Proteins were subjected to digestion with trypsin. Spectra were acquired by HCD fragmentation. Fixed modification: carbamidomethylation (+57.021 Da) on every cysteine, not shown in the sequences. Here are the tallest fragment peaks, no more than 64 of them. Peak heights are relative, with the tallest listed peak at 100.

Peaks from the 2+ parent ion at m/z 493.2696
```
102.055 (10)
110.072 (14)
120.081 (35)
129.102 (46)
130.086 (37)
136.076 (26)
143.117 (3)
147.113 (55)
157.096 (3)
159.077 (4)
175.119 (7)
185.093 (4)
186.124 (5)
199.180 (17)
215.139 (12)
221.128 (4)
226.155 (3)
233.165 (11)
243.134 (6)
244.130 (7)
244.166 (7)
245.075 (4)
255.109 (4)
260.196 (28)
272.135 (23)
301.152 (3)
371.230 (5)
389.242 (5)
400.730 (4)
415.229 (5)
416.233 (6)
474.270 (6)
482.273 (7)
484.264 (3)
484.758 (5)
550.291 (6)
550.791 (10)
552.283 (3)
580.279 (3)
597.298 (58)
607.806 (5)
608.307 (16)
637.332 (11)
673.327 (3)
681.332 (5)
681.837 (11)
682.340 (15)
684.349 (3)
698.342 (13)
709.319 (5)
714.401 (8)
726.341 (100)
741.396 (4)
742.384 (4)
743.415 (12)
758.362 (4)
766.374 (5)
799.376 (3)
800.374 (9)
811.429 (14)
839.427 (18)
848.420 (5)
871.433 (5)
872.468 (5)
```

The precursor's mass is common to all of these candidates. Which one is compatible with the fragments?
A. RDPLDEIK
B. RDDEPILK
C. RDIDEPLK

Option A. Matched fragment ions of the b and y series: 9 for A, 6 for B and 6 for C.

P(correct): 98%
Annotation: [(102.055, "Imm-E"), (129.102, "y1-H2O"), (130.086, "y1-NH3"), (147.113, "y1"), (215.139, "internal EI-CO"), (243.134, "internal EI"), (245.075, "internal DE"), (255.109, "b2-NH3"), (260.196, "y2"), (272.135, "b2"), (371.230, "y3-H2O"), (389.242, "y3"), (482.273, "b4"), (484.264, "precursor-H2O²⁺"), (484.758, "precursor-NH3²⁺"), (580.279, "b5-NH3"), (597.298, "b5"), (698.342, "a6"), (709.319, "b6-NH3"), (714.401, "y6"), (726.341, "b6"), (811.429, "a7"), (839.427, "b7")]